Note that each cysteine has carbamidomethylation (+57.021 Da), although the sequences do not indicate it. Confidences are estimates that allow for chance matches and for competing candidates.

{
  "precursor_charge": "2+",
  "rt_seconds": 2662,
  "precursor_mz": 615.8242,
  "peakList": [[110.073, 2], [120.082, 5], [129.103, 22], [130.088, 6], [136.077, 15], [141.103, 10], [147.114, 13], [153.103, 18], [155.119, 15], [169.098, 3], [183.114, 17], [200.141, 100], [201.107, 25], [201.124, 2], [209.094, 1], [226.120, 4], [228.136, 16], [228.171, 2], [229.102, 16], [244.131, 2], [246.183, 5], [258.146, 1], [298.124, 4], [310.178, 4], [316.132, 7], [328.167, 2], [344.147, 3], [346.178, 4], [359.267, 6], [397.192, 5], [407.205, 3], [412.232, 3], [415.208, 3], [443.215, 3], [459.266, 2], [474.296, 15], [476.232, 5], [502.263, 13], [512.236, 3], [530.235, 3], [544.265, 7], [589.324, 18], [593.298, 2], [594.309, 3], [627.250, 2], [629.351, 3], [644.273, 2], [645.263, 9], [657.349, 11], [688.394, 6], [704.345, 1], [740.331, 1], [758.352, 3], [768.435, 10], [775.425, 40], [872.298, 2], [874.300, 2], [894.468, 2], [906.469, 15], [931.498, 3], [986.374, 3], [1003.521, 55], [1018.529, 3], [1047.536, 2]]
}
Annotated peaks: y1 +K = 147.114, y2 +V = 246.183, y3 +I = 359.267, y4 +D = 474.296, y5 +N[Deamidated] = 589.324, y6 +V = 688.394, y7 +S = 775.425, y8 +M = 906.469, y9 +P = 1003.521, y9^2+ = 502.263, b2 +NI = 228.136, y1-H2O = 129.103, y1-NH3 = 130.088, y2-H2O = 228.171, b7-NH3 = 740.331, a2 = 200.141, PM-CO internal = 201.107, PM internal = 229.102, PMS-H2O internal = 298.124, PMS internal = 316.132, N[Deamidated]DI internal = 344.147, VN[Deamidated]DI internal = 443.215, PMSVN[Deamidated] internal = 530.235, PMSVN[Deamidated]D internal = 645.263
Possible peptides: {"NIPMSVN[Deamidated]DIVK": "confident"}
PTMs: deamidation on N7
Share of listed intensity explained: 68%
From protein: DnaJ homolog subfamily B member 4 (DNAJB4, Q9UDY4)
Location: 276-286
Organism: Homo sapiens
Order not fixed by the main ion series: N1-I2

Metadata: The sample comes from Homo sapiens. Digestion enzyme: trypsin. MS/MS fragmentation: HCD.